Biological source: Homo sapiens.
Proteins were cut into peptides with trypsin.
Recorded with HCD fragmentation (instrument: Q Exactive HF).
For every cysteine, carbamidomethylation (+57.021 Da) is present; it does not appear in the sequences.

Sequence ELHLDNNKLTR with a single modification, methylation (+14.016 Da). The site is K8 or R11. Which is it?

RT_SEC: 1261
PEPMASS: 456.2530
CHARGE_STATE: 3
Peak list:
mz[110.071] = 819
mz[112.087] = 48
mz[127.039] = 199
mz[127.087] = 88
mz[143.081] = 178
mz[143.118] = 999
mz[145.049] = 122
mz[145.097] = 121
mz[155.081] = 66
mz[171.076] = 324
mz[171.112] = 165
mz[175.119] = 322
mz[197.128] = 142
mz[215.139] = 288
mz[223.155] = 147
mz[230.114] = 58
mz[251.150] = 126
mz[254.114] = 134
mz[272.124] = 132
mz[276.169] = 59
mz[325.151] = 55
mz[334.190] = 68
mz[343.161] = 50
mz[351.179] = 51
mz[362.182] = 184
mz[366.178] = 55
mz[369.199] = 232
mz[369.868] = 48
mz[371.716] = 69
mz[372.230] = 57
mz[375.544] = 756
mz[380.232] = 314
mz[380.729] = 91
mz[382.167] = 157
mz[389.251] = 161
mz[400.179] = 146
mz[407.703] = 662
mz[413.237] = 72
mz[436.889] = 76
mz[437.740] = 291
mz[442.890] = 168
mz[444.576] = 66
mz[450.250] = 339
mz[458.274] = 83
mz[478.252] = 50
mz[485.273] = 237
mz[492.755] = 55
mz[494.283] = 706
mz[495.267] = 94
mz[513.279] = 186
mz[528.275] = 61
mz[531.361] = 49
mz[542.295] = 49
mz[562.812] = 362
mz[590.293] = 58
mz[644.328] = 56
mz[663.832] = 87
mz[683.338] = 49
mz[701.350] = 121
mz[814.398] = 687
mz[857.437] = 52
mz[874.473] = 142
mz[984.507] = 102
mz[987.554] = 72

ELHLDNNK[Methyl]LTR, with K8 as the site. On the basis of y1 at 175.119, y2 at 276.169 and y3 at 389.251, the site that fits is K8, not R11.

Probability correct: 0.90
Annotation:
H immonium 110.071
R-NH3 immonium 112.087
y1 175.119
a2 215.139
y2 276.169
int(LDN) 343.161
b3-H2O 362.182
int(HLD) 366.178
y6-NH3²⁺ 371.716
y9³⁺ 375.544
y3 389.251
y10³⁺ 413.237
y7²⁺ 437.740
prec-H2O³⁺ 450.250
y8-H2O²⁺ 485.273
y8²⁺ 494.283
y4 531.361
y9²⁺ 562.812
b5-H2O 590.293
y7 874.473
y8 987.554